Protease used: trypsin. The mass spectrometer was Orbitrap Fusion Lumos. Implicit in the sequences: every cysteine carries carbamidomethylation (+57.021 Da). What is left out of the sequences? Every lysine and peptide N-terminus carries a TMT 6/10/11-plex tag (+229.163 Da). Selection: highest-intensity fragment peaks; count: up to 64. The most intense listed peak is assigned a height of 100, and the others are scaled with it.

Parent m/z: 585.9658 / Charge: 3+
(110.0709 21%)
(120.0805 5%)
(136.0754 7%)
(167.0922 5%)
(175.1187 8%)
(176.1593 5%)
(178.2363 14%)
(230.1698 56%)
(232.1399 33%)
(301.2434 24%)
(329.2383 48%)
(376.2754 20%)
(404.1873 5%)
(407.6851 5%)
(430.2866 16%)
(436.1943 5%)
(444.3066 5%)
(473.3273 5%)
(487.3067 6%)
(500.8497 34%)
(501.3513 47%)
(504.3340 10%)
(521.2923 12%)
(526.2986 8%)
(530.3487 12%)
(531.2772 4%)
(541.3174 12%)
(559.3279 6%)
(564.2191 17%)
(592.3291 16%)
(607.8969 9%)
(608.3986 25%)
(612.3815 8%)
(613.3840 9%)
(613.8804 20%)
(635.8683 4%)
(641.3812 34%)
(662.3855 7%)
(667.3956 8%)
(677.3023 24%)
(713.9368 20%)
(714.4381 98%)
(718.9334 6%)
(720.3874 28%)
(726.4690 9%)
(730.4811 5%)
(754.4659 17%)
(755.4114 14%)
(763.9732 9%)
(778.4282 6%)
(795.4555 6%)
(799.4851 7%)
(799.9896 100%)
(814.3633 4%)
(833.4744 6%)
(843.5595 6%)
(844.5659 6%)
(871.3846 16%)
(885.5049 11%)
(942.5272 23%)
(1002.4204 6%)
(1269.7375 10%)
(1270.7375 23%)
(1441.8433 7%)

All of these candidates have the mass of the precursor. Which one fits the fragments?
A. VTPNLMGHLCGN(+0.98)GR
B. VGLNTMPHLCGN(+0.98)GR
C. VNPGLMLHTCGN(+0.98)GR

A, VTPNLMGHLCGN(+0.98)GR. Series b and y, matched ions: 16 for A, 11 for B and 5 for C.

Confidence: fairly confident, 95%
Peak identities: 110.0709 (imm H), 175.1187 (y1), 230.1698 (cleaved tag), 232.1399 (y2), 301.2434 (a1), 329.2383 (b1), 404.1873 (y4), 407.6851 (y7++), 430.2866 (b2), 436.1943 (y8++), 564.2191 (y5), 613.3840 (a4), 641.3812 (b4), 677.3023 (y6), 726.4690 (a5), 754.4659 (b5), 814.3633 (y7), 871.3846 (y8), 885.5049 (b6), 942.5272 (b7), 1002.4204 (y9)